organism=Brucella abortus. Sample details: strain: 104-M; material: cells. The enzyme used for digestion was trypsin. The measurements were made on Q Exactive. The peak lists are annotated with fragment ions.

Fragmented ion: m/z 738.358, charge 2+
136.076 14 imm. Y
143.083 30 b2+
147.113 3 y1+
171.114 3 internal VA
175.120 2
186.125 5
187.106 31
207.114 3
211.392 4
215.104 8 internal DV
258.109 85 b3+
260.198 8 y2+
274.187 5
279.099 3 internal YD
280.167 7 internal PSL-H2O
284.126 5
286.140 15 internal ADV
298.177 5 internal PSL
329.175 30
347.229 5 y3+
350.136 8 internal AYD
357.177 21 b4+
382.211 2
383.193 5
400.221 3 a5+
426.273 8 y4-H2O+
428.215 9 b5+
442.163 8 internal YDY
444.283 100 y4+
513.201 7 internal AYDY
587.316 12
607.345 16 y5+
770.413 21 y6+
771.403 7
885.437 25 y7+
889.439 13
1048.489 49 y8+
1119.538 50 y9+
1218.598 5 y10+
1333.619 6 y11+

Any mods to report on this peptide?
Modifications to report: none.

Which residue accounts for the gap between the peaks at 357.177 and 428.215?
The gap comes to 71.038. The residue that fits is alanine (A), residue mass 71.037.

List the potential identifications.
{"AADVAYDYYPSLK": "high, 99%"}

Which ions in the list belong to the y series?
y1, y2, y3, y4, y5, y6, y7, y8, y9, y10 and y11.

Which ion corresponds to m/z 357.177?
The ion b4+ gives the peak at m/z 357.177; it corresponds to the first 4 residues (AADV), charge 1+.